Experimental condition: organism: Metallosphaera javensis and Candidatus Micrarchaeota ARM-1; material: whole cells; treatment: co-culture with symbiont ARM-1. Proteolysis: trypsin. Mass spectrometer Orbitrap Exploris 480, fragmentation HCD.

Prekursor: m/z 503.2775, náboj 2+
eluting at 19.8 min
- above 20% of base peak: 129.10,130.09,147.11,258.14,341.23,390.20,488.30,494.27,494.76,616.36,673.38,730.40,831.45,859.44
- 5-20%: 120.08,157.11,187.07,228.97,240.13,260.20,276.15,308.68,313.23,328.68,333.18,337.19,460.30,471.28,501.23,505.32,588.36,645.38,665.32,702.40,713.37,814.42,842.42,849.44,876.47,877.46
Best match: RALFQGGEK
Posterior probability: 0.99
Modified residues: none
Chemical formula: C44H72N14O13
Theoretical neutral mass: 1004.5403 Da
Bond coverage: 7 of 8
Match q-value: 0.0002
Residues the ladder does not order: A2-L3
Peak labels:
* 120.08 = immonium F
* 129.10 = y1-H2O+
* 130.09 = y1-NH3+
* 147.11 = y1+
* 187.07 = int. GE
* 258.14 = y2-H2O+
* 276.15 = y2+
* 308.68 = b5++
* 313.23 = a3+
* 328.68 = b6-NH3++
* 333.18 = y3+
* 337.19 = b6++
* 341.23 = b3+
* 390.20 = y4+
* 460.30 = a4+
* 471.28 = b4-NH3+
* 488.30 = b4+
* 494.27 = p-H2O++
* 494.76 = p-NH3++
* 501.23 = y5-NH3+
* 588.36 = a5+
* 616.36 = b5+
* 645.38 = a6+
* 665.32 = y6+
* 673.38 = b6+
* 702.40 = a7+
* 713.37 = b7-NH3+
* 730.40 = b7+
* 831.45 = a8+
* 842.42 = b8-NH3+
* 849.44 = y8+
* 859.44 = b8+